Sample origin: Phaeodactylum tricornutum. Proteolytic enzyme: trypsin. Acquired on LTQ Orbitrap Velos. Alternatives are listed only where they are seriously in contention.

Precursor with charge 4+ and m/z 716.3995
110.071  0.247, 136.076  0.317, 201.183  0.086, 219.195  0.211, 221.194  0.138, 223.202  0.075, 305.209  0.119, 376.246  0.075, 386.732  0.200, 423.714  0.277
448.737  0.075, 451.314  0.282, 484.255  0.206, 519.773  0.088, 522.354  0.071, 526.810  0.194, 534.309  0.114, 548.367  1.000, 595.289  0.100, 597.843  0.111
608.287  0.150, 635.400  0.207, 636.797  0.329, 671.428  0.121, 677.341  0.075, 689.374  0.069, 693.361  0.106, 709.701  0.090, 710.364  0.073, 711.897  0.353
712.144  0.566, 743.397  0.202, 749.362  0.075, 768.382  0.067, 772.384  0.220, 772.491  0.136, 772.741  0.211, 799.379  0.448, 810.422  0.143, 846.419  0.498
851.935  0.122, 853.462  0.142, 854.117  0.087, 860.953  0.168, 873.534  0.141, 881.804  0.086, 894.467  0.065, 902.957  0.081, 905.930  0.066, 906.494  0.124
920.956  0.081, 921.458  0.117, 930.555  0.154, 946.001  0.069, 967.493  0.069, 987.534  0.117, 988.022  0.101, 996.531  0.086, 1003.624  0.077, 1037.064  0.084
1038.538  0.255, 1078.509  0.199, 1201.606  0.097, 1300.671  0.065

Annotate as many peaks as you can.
{"110.071": "immonium H", "136.076": "immonium Y", "305.209": "tag ion", "386.732": "y(4)(2+)", "451.314": "y(1)", "526.810": "b(4)(2+)", "548.367": "y(2)", "597.843": "b(6)(2+)", "635.400": "y(3)", "711.897": "precursor-H2O(4+)", "712.144": "precursor-NH3(4+)", "743.397": "b(15)(3+)", "810.422": "b(9)(2+)", "851.935": "b(10)-H2O(2+)", "860.953": "b(10)(2+)", "946.001": "b(12)(2+)", "987.534": "b(13)-H2O(2+)", "988.022": "b(13)-NH3(2+)", "996.531": "b(13)(2+)", "1037.064": "b(14)-H2O(2+)"}

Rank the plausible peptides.
[+304.2054]-K[+304.2054]AQ[+0.9840]DAAYFDTLGTVHSPK[+304.2054]
P(correct): 0.95

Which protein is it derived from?
Carbonic anhydrase (CA, Q945G8), residues 74 to 91; the same sequence is also encoded elsewhere (other genes: 1).